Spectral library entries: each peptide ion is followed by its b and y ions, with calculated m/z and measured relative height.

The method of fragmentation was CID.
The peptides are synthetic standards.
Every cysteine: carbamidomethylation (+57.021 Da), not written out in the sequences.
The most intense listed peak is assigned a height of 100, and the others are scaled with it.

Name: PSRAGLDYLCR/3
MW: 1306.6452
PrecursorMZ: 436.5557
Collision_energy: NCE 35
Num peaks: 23
175.119 5 y1
185.092 2 b2
224.620 5 y3²⁺
235.130 2 b5²⁺
291.672 11 b6²⁺
306.152 16 y4²⁺
335.150 60 y2
341.193 4 b3
349.185 97 b7²⁺
363.666 3 y5²⁺
412.230 2 b4
420.208 1 y6²⁺
430.717 12 b8²⁺
448.234 70 y3
469.252 8 b5
487.259 5 b9²⁺
562.287 13 y9²⁺
582.336 23 b6
605.803 100 y10²⁺
611.297 64 y4
697.363 30 b7
726.324 19 y5
860.426 11 b8

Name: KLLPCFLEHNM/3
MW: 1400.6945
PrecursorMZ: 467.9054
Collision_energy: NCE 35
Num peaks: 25
150.058 3 y1
226.665 1 b4²⁺
242.186 3 b2
264.101 1 y2
265.605 2 y4²⁺
306.681 22 b5²⁺
322.147 27 y5²⁺
355.270 34 b3
380.215 33 b6²⁺
395.681 14 y6²⁺
401.160 10 y3
436.757 84 b7²⁺
452.323 10 b4
475.697 2 y7²⁺
501.278 7 b8²⁺
524.223 42 y8²⁺
530.203 74 y4
569.807 5 b9²⁺
580.765 9 y9²⁺
612.354 31 b5
626.829 100 b10²⁺
637.307 3 y10²⁺
643.287 55 y5
759.422 33 b6
790.355 22 y6

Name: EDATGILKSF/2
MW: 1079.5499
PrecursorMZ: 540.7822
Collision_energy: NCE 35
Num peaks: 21
166.086 10 y1
245.077 4 b2
253.118 32 y2
316.114 4 b3
381.213 53 y3
383.229 4 y7²⁺
414.727 2 b8²⁺
417.162 6 b4
418.747 2 y8²⁺
458.243 8 b9²⁺
474.183 3 b5
476.261 8 y9²⁺
494.297 100 y4
587.267 13 b6
607.381 11 y5
664.403 46 y6
700.351 14 b7
765.451 15 y7
828.446 19 b8
836.488 9 y8
915.478 12 b9

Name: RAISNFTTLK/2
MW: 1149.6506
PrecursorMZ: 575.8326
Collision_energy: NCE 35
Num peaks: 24
228.146 5 b2
260.197 31 y2
271.656 2 b5²⁺
305.184 2 y5²⁺
341.230 7 b3
345.190 11 b6²⁺
361.245 23 y3
362.205 5 y6²⁺
395.714 5 b7²⁺
428.262 64 b4
446.238 2 b8²⁺
462.292 25 y4
497.782 11 y9²⁺
502.780 2 b9²⁺
542.305 36 b5
609.361 5 y5
689.373 37 b6
723.404 1 y6
790.421 49 b7
810.436 6 y7
891.468 94 b8
923.520 5 y8
994.557 13 y9
1004.552 100 b9

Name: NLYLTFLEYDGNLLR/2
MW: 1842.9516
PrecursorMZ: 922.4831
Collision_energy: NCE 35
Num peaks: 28
288.203 10 y2
391.198 32 b3
401.287 10 y3
504.282 9 b4
515.330 17 y4
572.352 41 y5
605.329 17 b5
620.322 3 y10²⁺
670.846 5 y11²⁺
687.378 50 y6
727.388 3 y12²⁺
752.398 23 b6
808.920 33 y13²⁺
850.442 100 y7
865.482 34 b7
979.484 97 y8
994.524 31 b8
1092.568 82 y9
1157.588 24 b9
1239.637 50 y10
1272.615 19 b10
1329.636 7 b11
1340.684 51 y11
1443.679 10 b12
1453.769 23 y12
1556.763 19 b13
1616.832 10 y13
1669.847 19 b14

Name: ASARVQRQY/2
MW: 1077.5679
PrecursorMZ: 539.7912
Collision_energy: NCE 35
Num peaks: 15
182.081 3 y1
310.140 6 y2
347.188 3 y5²⁺
385.225 100 b7²⁺
386.215 21 b4
425.238 9 y6²⁺
449.254 53 b8²⁺
460.757 12 y7²⁺
466.241 21 y3
485.283 15 b5
504.273 6 y8²⁺
594.299 29 y4
613.342 41 b6
693.368 50 y5
769.443 18 b7

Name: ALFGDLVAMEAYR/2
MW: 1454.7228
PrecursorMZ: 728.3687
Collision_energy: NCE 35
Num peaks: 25
332.197 2 b3
338.182 14 y2
389.218 1 b4
409.219 16 y3
420.208 12 y7²⁺
504.245 9 b5
534.263 2 y9²⁺
538.262 35 y4
562.774 2 y10²⁺
617.329 22 b6
636.308 52 y11²⁺
669.302 45 y5
692.850 2 y12²⁺
716.398 31 b7
740.340 100 y6
787.435 26 b8
839.408 48 y7
918.475 19 b9
952.492 15 y8
1047.518 12 b10
1067.519 8 y9
1118.555 14 b11
1124.541 19 y10
1271.609 9 y11
1281.618 6 b12

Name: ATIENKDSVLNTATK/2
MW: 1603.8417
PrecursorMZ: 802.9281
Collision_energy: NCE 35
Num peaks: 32
248.160 6 y2
319.198 8 y3
415.219 6 b4
420.245 13 y4
529.262 6 b5
534.288 26 y5
538.801 3 y10²⁺
593.309 2 b11²⁺
595.822 21 y11²⁺
643.833 5 b12²⁺
647.372 43 y6
657.357 9 b6
660.344 15 y12²⁺
679.352 2 b13²⁺
716.886 45 y13²⁺
729.875 7 b14²⁺
746.441 17 y7
767.410 16 y14²⁺
772.384 39 b7
833.473 53 y8
859.416 6 b8
948.500 100 y9
958.484 17 b9
1071.568 16 b10
1076.595 35 y10
1185.611 8 b11
1190.638 43 y11
1286.659 5 b12
1319.680 18 y12
1357.696 8 b13
1432.764 3 y13
1458.743 5 b14

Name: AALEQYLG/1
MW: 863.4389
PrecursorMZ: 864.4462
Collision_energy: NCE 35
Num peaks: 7
385.208 2 b4
480.245 3 y4
513.267 7 b5
609.288 2 y5
676.330 45 b6
722.372 2 y6
789.414 100 b7

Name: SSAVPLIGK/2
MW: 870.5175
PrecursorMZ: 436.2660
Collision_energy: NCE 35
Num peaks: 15
147.113 6 y1
175.071 19 b2
204.134 5 y2
246.108 14 b3
264.181 1 y5²⁺
317.218 23 y3
345.177 41 b4
349.234 3 y7²⁺
392.750 4 y8²⁺
527.355 100 y5
555.314 1 b6
626.424 24 y6
668.398 6 b7
697.461 62 y7
784.493 1 y8

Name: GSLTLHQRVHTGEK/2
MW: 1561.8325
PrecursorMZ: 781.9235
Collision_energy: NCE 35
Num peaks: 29
258.145 4 b3
276.155 3 y2
333.177 10 y3
359.193 4 b4
434.225 35 y4
472.277 2 b5
546.289 13 y9²⁺
565.315 18 b10²⁺
571.283 20 y5
602.831 8 y10²⁺
609.336 15 b6
615.839 10 b11²⁺
644.349 8 b12²⁺
653.355 20 y11²⁺
670.352 16 y6
708.871 100 b13²⁺
709.897 15 y12²⁺
737.394 19 b7
753.413 4 y13²⁺
826.453 19 y7
893.495 17 b8
954.512 25 y8
992.564 39 b9
1091.570 31 y9
1129.623 48 b10
1204.655 6 y10
1230.670 5 b11
1287.692 3 b12
1305.702 3 y11